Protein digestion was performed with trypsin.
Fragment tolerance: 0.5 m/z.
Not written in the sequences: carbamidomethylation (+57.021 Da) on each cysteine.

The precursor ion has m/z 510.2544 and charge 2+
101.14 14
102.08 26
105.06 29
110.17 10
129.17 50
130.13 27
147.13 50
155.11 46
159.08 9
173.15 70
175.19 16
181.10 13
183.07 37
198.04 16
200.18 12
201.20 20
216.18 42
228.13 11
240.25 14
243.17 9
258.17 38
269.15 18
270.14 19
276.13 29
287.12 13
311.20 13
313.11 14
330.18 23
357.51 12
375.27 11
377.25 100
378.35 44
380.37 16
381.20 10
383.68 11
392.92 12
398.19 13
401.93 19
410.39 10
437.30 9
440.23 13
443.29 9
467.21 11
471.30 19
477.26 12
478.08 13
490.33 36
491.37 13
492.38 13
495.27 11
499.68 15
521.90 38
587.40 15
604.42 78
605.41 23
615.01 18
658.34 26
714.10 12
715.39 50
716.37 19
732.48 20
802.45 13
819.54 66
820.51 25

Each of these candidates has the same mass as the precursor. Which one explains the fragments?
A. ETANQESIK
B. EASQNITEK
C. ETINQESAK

Best fit: B
Matched b and y ions by option: 2 for A, 9 for B and 3 for C.

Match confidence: 0.99
Peak labels: 102.08 [a1], 129.17 [y1-H2O], 147.13 [y1], 173.15 [a2], 183.07 [b2-H2O], 201.20 [b2], 258.17 [y2-H2O], 270.14 [b3-H2O], 276.13 [y2], 377.25 [y3], 398.19 [b4-H2O], 410.39 [y7 2+], 490.33 [y4], 491.37 [y4 isotope], 587.40 [y5-NH3], 604.42 [y5], 605.41 [y5 isotope], 732.48 [y6], 802.45 [y7-NH3], 819.54 [y7], 820.51 [y7 isotope]